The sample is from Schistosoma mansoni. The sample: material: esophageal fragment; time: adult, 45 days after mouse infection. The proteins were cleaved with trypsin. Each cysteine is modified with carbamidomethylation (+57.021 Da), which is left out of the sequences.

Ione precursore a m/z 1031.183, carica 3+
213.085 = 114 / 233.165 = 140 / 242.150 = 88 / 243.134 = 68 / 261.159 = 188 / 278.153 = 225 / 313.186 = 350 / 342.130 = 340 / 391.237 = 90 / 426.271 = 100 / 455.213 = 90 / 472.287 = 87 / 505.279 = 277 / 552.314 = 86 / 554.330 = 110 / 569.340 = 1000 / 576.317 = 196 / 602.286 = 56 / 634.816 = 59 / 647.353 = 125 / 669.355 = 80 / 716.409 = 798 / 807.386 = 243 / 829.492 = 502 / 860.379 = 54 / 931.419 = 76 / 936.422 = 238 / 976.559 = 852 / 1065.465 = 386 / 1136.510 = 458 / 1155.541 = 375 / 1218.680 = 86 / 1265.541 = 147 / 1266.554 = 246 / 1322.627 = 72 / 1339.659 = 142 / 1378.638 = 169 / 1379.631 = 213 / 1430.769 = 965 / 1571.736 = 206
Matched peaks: y4 (472.287) | y5 +P (569.340) | y6 +F (716.409) | y7 +I (829.492) | y8 +F (976.559) | y10 +EI (1218.680) | y12 +PD (1430.769) | b8 (860.379) | b9 +A (931.419) | y5-NH3 (552.314) | b11-NH3 (1155.541) | int PD (213.085) | int IF-CO (233.165) | int LQ (242.150) | int EI (243.134) | int IF (261.159) | int PDE (342.130) | int PDEI (455.213) | int PDEIF (602.286)
Suggested sequence: GSDVEMLQALQDFVQPDEIFIFPPISR
Assignment confidence: good, 90%
Monoisotopic mass: 3090.5372 Da
Share of listed intensity explained: 59%
Cleavages seen: 9 of 26
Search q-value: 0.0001
From protein: Adenylate cyclase type 9 (A0A3Q0KJS6)
Probable second peptide in the scan: ALQLQDNNNSGIALFILEAEECAANLMK, 3+, precursor 1030.85. Ions: y2 (278.153) | b3 (313.186) | y3 (391.237) | b4 (426.271) | y4 (505.279) | b5 (554.330) | y5 (576.317) | y6 (647.353) | b6 (669.355) | y7 (807.386) | y8 (936.422) | y9 (1065.465) | y10 (1136.510) | y11 (1265.541) | b13 (1339.659) | y12 (1378.638)